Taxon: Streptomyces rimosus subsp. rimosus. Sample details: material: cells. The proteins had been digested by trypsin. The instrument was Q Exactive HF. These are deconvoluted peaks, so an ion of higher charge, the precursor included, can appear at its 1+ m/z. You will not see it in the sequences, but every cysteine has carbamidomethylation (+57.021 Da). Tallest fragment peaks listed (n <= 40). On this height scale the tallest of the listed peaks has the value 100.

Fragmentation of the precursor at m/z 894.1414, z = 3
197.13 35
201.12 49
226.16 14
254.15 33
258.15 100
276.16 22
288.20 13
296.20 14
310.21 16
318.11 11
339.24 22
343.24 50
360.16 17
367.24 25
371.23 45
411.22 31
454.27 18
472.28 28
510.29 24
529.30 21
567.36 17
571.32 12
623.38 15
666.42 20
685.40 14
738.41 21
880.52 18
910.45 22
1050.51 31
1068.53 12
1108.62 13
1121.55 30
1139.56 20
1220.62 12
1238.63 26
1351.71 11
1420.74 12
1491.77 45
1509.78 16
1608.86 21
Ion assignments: 197.13 int PV; 201.12 b2; 254.15 int GPV; 258.15 b3; 276.16 y3; 296.20 int PVV; 310.21 int LPV; 318.11 int MDA; 343.24 a4; 360.16 int LMD; 367.24 int GLPV; 371.23 b4; 411.22 int PVVD; 454.27 y5-H2O; 472.28 y5; 510.29 int PVVDV; 529.30 y6; 567.36 b6; 623.38 int PVVDVL; 666.42 b7; 880.52 b9; 1108.62 b11; 1420.74 b15-H2O; 1491.77 b16-H2O; 1509.78 b16; 1608.86 b17
Matches:
- SLGLPVVDVLDGDGTAVLMDALGPVLSG | 0.90
Mods: none
Chemical formula: C118H198N28O40S
Calculated monoisotopic mass: 2679.4041 Da
Mass error: -0.6 ppm
Backbone bonds with an ion: 12 of 27
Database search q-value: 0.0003
Protein: DUF1611 domain-containing protein (SRIMR7_33125, A0ABY3Z9L2)
Protein positions: 330-357
Species: Streptomyces rimosus
Precursor neutral mass: 2679.402 Da
Stretches of unproven order: S1-L2, P5-V6, D8-V9, L10-D11, G12-A16, L18-L22, P24-V25, L26-G28